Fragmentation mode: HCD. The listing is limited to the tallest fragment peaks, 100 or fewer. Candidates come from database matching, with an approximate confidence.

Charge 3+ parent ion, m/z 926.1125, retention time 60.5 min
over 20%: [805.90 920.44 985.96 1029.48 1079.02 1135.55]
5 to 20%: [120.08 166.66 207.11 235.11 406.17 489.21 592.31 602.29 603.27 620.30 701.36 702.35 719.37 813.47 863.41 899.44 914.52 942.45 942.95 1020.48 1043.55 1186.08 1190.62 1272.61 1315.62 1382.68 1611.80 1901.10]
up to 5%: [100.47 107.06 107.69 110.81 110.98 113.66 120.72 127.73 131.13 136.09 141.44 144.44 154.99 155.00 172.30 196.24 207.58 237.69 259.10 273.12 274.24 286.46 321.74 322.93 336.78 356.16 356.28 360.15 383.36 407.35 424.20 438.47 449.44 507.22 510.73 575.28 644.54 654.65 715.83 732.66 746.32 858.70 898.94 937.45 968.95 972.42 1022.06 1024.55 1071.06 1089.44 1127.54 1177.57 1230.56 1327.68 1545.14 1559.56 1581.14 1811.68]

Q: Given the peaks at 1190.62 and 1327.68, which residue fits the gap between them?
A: The distance between the peaks is 137.06, which fits the residue mass of histidine (H), 137.06.

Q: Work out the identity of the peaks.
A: 813.47 -> y6, 914.52 -> y7 +T, 1043.55 -> y8 +E, 1190.62 -> y9 +F, 1327.68 -> y10 +H, 805.90 -> y13²⁺ +PEG, 863.41 -> y14²⁺ +D, 898.94 -> y15²⁺ +A, 942.45 -> y16²⁺ +S, 985.96 -> y17²⁺ +S, 1029.48 -> y18²⁺ +S, 1079.02 -> y19²⁺ +V, 1135.55 -> y20²⁺ +L, 1186.08 -> y21²⁺ +T, 235.11 -> b2 +FS, 406.17 -> b4 +GN, 507.22 -> b5 +T, 620.30 -> b6 +L, 719.37 -> b7 +V, 1020.48 -> y18-H2O²⁺, 1177.57 -> y21-NH3²⁺, 489.21 -> b5-H2O, 602.29 -> b6-H2O, 603.27 -> b6-NH3, 701.36 -> b7-H2O, 702.35 -> b7-NH3, 207.11 -> a2, 592.31 -> a6, 920.44 -> precursor-NH3³⁺, 259.10 -> internal SGN, 273.12 -> internal GNT, 360.15 -> internal SGNT, 120.08 -> imm F, 899.44 -> y15²⁺+i, 942.95 -> y16²⁺+i

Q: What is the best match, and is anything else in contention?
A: FSGNTLVSSSADPEGHFETPIWIER, very strong, 99%

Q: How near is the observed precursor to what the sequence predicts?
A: Computed m/z 926.1120, giving +0.6 ppm error.

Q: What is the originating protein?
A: Neutral alpha-glucosidase AB (GANAB, Q14697), residues 867 to 891.